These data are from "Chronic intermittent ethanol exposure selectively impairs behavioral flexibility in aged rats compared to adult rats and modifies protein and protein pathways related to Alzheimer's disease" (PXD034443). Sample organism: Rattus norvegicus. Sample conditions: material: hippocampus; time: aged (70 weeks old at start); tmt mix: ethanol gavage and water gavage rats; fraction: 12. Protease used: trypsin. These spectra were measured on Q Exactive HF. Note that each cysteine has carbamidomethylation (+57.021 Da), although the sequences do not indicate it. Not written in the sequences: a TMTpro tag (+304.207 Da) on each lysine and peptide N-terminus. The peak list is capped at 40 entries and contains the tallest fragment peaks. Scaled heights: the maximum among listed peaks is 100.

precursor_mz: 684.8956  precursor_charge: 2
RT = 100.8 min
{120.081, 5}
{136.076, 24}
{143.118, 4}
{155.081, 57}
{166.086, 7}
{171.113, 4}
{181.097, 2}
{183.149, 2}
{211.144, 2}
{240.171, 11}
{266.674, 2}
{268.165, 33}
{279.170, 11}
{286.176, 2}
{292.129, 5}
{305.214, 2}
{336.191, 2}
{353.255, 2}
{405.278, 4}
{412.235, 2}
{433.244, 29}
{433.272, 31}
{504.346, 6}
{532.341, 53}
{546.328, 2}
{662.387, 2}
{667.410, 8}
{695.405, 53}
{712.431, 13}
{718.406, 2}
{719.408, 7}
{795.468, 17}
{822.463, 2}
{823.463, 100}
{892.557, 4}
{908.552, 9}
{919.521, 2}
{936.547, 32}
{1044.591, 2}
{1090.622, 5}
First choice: QVYQLPGLF [99%]
Modifications: only the fixed ones
Chemical formula: C60[13C]7H102N12[15N]2O16
Calculated mass: 1367.7774 Da
Precursor mass error: -0.5 ppm
Cleavages seen: 8 of 8
Measured neutral mass: 1367.777 Da
Peptide ends: one end was not made by the enzyme
Order not shown by the fragments: none
Fragment matches:
mz,ion
120.081,F immonium
136.076,Y immonium
143.118,int GL-CO
155.081,int PG
166.086,y1
171.113,int GL
183.149,int LP-CO
211.144,int LP
268.165,int LPG
279.170,y2
292.129,int YQ
305.214,intact tag
336.191,y3
405.278,a1
433.244,y4
433.272,b1
504.346,a2
532.341,b2
546.328,y5
667.410,a3
695.405,b3
795.468,a4
823.463,b4
908.552,a5
919.521,b5-NH3
936.547,b5
1090.622,b7